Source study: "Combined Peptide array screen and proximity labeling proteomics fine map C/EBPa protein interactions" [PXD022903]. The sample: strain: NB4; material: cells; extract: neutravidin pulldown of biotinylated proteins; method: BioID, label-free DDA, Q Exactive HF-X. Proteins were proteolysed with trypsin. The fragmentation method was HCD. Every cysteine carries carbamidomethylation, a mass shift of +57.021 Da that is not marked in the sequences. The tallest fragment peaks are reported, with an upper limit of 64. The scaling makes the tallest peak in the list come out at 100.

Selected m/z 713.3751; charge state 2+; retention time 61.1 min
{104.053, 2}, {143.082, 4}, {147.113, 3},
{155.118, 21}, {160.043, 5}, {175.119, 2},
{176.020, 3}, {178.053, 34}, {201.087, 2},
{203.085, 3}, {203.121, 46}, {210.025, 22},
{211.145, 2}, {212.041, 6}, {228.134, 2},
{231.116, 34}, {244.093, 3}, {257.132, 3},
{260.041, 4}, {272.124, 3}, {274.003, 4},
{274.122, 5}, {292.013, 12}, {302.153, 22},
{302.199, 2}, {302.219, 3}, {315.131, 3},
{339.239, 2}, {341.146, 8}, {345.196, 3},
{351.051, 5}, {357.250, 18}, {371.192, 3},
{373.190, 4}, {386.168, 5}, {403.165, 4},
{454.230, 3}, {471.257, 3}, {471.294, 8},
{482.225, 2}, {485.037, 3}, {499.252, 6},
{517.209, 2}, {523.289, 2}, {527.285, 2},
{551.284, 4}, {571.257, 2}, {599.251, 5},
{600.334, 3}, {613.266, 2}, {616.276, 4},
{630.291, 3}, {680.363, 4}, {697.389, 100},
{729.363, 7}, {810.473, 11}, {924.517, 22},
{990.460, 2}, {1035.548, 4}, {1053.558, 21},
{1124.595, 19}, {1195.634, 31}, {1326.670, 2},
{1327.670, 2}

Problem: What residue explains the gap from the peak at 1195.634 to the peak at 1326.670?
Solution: Spacing 131.036 -> methionine (M), residue mass 131.040.

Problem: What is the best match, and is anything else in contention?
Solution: VMAAENIPENPLK 0.99

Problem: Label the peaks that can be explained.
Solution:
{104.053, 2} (immonium M), {143.082, 4} (internal-AA), {147.113, 3} (y1+),
{155.118, 21} (?), {160.043, 5} (?), {175.119, 2} (?),
{176.020, 3} (?), {178.053, 34} (?), {201.087, 2} (internal-AE),
{203.085, 3} (internal-MA), {203.121, 46} (a2+), {210.025, 22} (?),
{211.145, 2} (internal-IP), {212.041, 6} (?), {228.134, 2} (internal-NI),
{231.116, 34} (b2+), {244.093, 3} (internal-EN), {257.132, 3} (?),
{260.041, 4} (?), {272.124, 3} (internal-AAE), {274.003, 4} (?),
{274.122, 5} (internal-MAA), {292.013, 12} (?), {302.153, 22} (b3+),
{302.199, 2} (?), {302.219, 3} (?), {315.131, 3} (internal-AEN),
{339.239, 2} (y3-H2O+), {341.146, 8} (internal-PEN), {345.196, 3} (a4+),
{351.051, 5} (?), {357.250, 18} (y3+), {371.192, 3} (?),
{373.190, 4} (b4+), {386.168, 5} (internal-AAEN), {403.165, 4} (internal-MAAE),
{454.230, 3} (internal-ENIP), {471.257, 3} (?), {471.294, 8} (y4+),
{482.225, 2} (?), {485.037, 3} (?), {499.252, 6} (?),
{517.209, 2} (?), {523.289, 2} (?), {527.285, 2} (y9++),
{551.284, 4} (internal-PENPL), {571.257, 2} (?), {599.251, 5} (b6-NH3+),
{600.334, 3} (y5+), {613.266, 2} (?), {616.276, 4} (b6+),
{630.291, 3} (?), {680.363, 4} (y6-NH3+), {697.389, 100} (y6+),
{729.363, 7} (b7+), {810.473, 11} (y7+), {924.517, 22} (y8+),
{990.460, 2} (?), {1035.548, 4} (y9-H2O+), {1053.558, 21} (y9+),
{1124.595, 19} (y10+), {1195.634, 31} (y11+), {1326.670, 2} (y12+),
{1327.670, 2} (y12+ isotope)

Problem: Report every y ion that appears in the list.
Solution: y1, y3, y4, y5, y6, y7, y8, y9, y10, y11 and y12.